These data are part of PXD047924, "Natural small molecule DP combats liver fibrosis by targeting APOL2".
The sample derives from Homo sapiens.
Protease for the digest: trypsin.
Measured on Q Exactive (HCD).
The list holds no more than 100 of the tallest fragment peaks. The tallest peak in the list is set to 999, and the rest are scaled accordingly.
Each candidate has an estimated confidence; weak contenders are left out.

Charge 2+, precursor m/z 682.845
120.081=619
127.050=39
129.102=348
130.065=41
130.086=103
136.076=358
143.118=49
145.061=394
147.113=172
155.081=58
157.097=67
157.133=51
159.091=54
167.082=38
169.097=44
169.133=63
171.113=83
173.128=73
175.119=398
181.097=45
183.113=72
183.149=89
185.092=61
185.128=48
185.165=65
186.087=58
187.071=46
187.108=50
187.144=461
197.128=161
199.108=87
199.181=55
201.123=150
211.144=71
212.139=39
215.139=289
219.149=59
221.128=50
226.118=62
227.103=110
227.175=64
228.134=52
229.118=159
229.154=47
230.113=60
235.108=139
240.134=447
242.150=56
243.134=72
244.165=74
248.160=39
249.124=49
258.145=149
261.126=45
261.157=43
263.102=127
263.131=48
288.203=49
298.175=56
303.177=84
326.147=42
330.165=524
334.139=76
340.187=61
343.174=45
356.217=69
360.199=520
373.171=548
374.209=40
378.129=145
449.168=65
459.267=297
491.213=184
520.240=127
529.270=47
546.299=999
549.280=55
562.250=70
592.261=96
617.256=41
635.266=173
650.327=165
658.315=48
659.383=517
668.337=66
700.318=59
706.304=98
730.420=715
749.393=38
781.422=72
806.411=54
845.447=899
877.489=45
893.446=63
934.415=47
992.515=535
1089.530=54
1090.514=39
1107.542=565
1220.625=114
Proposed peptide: (+43.01)-TLDFDALSVGQR - 90%
Chemical formula: C58H93N17O21; Explained intensity: 67%; Bond coverage: 11 of 11; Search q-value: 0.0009; From protein: Isoform LCRMP-4 of Dihydropyrimidinase-related protein 3 (DPYSL3, Q14195-2); Order not fixed by the main ion series: none
What each peak is: 546.299 [y5] | 845.447 [y8] | 730.420 [y7] | 120.081 [imm. F] | 1107.542 [y10] | 373.171 [b3] | 992.515 [y9] | 360.199 [y3] | 659.383 [y6] | 240.134 [b2-H2O] | 175.119 [y1] | 145.061 [b1] | 129.102 [int(VG-CO)] | 459.267 [y4] | 491.213 [int(LDFD)] | 635.266 [b5] | 229.118 [int(LD)] | 201.123 [int(LS)] | 258.145 [b2] | 378.129 [int(DFD)] | 235.108 [int(DF-CO)] | 263.102 [int(DF)] | 520.240 [b4] | 1220.625 [y11] | 706.304 [b6] | 303.177 [y2] | 334.139 [int(FDA)] | 173.128 [int(LS-CO)] | 183.113 [int(LS-H2O)] | 157.097 [int(VG)] | 449.168 [int(DFDA)] | 186.087 [int(GQ)] | 1089.530 [y10-H2O] | 157.133 [int(AL-CO)] | 187.108 [int(SV)] | 185.128 [int(AL)] | 529.270 [y5-NH3] | 187.071 [int(DA)] | 343.174 [y3-NH3] | 169.097 [int(SV-H2O)] | 617.256 [b5-H2O] | 1090.514 [y10-NH3]